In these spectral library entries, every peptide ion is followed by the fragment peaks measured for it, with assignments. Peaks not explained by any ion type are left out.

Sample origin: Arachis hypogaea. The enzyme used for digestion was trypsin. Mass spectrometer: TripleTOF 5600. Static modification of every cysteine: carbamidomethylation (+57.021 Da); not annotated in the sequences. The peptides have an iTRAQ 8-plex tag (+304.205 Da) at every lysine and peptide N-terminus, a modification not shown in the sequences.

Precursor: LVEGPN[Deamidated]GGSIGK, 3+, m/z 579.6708
<pre>
127.086 (54) internal-GP-CO
145.060 (51) internal-GS
155.083 (55) internal-GP
213.088 (91) internal-PN[Deamidated]
229.120 (24) internal-VE
270.110 (150) internal-GPN[Deamidated]
327.129 (60) internal-GPN[Deamidated]G
390.301 (131) a1
418.296 (1000) b1
451.319 (166) y1
489.370 (94) a2
508.340 (992) y2
517.366 (509) b2
618.412 (56) a3
621.420 (124) y3
646.410 (362) b3
685.415 (24) b4-H2O
703.431 (311) b4
708.454 (35) y4
765.474 (42) y5
822.497 (52) y6
915.520 (42) b6
937.538 (35) y7
1029.551 (30) b8
1034.583 (75) y8
1098.576 (58) b9-H2O
1099.546 (30) b9-NH3
1116.570 (46) b9
</pre>
Confidence: almost certain